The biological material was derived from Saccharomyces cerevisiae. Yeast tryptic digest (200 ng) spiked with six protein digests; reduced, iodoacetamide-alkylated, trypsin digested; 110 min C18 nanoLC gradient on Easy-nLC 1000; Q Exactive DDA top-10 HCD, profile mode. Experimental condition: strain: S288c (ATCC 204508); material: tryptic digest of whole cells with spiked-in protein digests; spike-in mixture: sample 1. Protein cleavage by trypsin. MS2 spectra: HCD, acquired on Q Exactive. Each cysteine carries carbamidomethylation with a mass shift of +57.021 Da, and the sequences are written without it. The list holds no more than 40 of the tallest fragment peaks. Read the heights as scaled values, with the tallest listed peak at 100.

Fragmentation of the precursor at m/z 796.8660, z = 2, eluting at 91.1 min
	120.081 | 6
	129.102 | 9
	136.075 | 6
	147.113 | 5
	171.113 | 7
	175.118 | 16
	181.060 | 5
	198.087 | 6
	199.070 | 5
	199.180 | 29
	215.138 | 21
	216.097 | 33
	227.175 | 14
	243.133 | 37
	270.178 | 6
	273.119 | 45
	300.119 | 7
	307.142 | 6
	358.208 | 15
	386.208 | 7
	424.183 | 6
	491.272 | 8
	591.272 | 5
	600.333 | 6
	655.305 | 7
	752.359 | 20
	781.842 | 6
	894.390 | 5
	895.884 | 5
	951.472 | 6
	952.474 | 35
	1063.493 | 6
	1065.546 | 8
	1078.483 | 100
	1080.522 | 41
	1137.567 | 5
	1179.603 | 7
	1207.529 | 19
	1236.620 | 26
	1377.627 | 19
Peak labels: y1 +R (175.12); y5 (655.31); y8 +PYY (1078.48); y9 +E (1207.53); y11 +GL (1377.63); b2 +SQ (216.10); b3 +G (273.12); b4 +L (386.21); b2-H2O (198.09); b2-NH3 (199.07); a4 (358.21); internal GL (171.11); internal LE-CO (215.14); internal LE (243.13); internal PYY (424.18); imm(F) (120.08); imm(Y) (136.08)
Candidate sequences: {"SQGLEPYYMFMAR": "confident"}
Modified residues: none
Formula: C72H105N17O20S2
Calculated monoisotopic mass: 1591.7163 Da
Intensity explained: 57%
Bond coverage: 6 of 12
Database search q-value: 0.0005
Protein's organism: Saccharomyces cerevisiae